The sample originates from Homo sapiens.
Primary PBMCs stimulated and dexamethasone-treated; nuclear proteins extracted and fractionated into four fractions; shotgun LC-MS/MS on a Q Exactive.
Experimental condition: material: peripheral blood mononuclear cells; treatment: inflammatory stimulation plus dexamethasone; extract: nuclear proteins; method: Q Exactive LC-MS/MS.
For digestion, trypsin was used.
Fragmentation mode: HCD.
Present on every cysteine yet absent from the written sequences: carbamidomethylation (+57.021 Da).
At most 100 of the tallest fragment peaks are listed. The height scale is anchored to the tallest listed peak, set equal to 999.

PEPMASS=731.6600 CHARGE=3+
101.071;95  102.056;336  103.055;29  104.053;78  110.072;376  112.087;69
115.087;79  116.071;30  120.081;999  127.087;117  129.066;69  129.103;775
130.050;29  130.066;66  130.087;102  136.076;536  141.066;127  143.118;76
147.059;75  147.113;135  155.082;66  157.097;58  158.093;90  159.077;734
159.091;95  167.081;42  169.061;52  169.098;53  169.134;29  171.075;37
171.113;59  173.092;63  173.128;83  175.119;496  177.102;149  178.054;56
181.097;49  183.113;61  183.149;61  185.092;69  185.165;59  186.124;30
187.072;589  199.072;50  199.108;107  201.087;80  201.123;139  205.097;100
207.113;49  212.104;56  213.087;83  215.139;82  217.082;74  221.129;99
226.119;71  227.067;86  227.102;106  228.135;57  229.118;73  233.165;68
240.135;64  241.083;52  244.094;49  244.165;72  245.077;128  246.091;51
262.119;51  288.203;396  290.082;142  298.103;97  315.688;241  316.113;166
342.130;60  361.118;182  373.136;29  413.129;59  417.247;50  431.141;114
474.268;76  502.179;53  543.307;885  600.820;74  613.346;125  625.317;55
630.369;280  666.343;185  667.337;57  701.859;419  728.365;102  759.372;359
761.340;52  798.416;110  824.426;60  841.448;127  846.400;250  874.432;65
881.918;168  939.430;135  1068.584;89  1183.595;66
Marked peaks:
  543.307 y10²⁺
  175.119 y1
  701.859 y13²⁺
  288.203 y2
  759.372 y14²⁺
  102.056 Imm-E
  630.369 y5
  315.688 y5²⁺
  666.343 y12²⁺
  316.113 internal AED
  841.448 y7-NH3
  613.346 y5-NH3
  728.365 y6-NH3
  298.103 internal AED-H2O
  158.093 y1-NH3
  1068.584 y10-NH3
  104.053 Imm-M
  600.820 y11²⁺
  112.087 Imm-R-NH3
  228.135 internal GAV
  417.247 y3
  244.094 internal DGA
Top hit: (+43.01)-DAEDAMDAMDGAVLDGRELR [0.90]
Modified residues: carbamylation on the N-terminus; Formula: C86H141N27O36S2; Calculated mass: 2191.9474 Da; Share of listed intensity explained: 33%; Protein: Serine/arginine-rich splicing factor 2 (SRSF2, Q01130); Residues: 67-86; Organism: Homo sapiens; Order not shown by the fragments: D1-M6, G11-D15, G16-R17